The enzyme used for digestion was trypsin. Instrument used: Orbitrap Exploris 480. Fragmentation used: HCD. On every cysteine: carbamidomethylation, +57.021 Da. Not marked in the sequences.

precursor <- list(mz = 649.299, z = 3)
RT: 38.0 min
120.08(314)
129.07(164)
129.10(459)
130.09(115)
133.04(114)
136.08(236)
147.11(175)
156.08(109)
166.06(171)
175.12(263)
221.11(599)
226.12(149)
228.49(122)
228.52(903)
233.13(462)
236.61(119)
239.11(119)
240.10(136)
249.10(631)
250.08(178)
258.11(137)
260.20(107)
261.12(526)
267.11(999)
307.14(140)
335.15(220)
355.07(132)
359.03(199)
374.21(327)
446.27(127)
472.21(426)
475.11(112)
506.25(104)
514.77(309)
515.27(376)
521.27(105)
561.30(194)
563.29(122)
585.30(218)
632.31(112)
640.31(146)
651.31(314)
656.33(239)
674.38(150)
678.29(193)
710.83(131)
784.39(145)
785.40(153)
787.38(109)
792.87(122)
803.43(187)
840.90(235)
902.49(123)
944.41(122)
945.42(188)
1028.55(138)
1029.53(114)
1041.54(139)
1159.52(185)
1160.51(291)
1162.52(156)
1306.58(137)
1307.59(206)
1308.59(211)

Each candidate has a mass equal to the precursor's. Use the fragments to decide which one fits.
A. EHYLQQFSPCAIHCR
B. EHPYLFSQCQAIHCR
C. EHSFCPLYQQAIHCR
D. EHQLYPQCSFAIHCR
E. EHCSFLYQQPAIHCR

EHPYLFSQCQAIHCR, labeled B.

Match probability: 99%
Peak labels: 175.12 y1+ | 335.15 y2+ | 472.21 y3+ | 236.61 y3++ | 585.30 y4+ | 656.33 y5+ | 784.39 y6+ | 944.41 y7+ | 1159.52 y9+ | 1306.58 y10+ | 267.11 b2+ | 640.31 b5+ | 787.38 b6+ | 1162.52 b9+ | 249.10 b2-H2O+ | 239.11 a2+ | 374.21 PYL internal | 120.08 F immonium | 133.04 C(cam) immonium | 136.08 Y immonium | 1307.59 y10+ M+1 | 1308.59 y10+ M+2